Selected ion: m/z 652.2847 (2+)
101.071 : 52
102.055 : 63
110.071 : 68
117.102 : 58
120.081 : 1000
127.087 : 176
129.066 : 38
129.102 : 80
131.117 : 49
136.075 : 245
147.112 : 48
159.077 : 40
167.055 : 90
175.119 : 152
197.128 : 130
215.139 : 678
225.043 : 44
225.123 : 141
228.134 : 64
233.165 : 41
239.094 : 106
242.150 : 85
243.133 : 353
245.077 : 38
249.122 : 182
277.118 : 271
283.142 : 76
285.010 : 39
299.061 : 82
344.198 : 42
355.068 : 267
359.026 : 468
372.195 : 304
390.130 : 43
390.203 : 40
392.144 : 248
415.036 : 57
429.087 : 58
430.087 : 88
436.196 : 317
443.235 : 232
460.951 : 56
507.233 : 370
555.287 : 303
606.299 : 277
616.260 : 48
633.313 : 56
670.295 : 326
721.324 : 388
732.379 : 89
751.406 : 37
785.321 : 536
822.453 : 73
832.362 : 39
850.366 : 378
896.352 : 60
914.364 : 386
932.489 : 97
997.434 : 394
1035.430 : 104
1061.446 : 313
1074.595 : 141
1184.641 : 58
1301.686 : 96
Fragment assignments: {"int AG-CO": 101.071, "a1": 102.055, "Imm-F": 120.081, "int AG": 129.066, "Imm-Y": 136.075, "y1": 175.119, "a2": 215.139, "b2-H2O": 225.123, "b2": 243.133, "int ED": 245.077, "int FE-CO": 249.122, "int FE": 277.118, "b3-H2O": 372.195, "b3": 390.203, "int FED": 392.144, "y4": 436.196, "y5-CH4SO": 443.235, "y5": 507.233, "y6-CH4SO": 606.299, "b5-H2O": 616.260, "y6": 670.295, "y7-CH4SO": 721.324, "y7": 785.321, "b7-H2O": 850.366, "y8-H2O": 896.352, "y8": 914.364, "y9-CH4SO": 997.434}
Possible identities: {"ELFEDYAGGM(ox)R": 0.99}
Modifications: oxidation on M10 | Formula: C56H82N14O20S | Calculated mass: 1302.5551 Da | Cleavages seen: 7 of 10 | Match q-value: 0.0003 | Protein match: NADH-quinone oxidoreductase subunit F (nuoF, Q9I0J7) | Measured neutral mass: 1302.555 Da | Stretches of unproven order: E1-L2, G8-M10

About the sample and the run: Source organism: Pseudomonas aeruginosa BWHPSA046. Experimental condition: strain: PAO1; material: total cell lysate; extract: streptavidin enrichment of desthiobiotin-clicked proteins. Cleaved with trypsin. Data were collected on Q Exactive Plus. Fragment peaks have been charge-reduced to 1+ wherever their charge could be determined.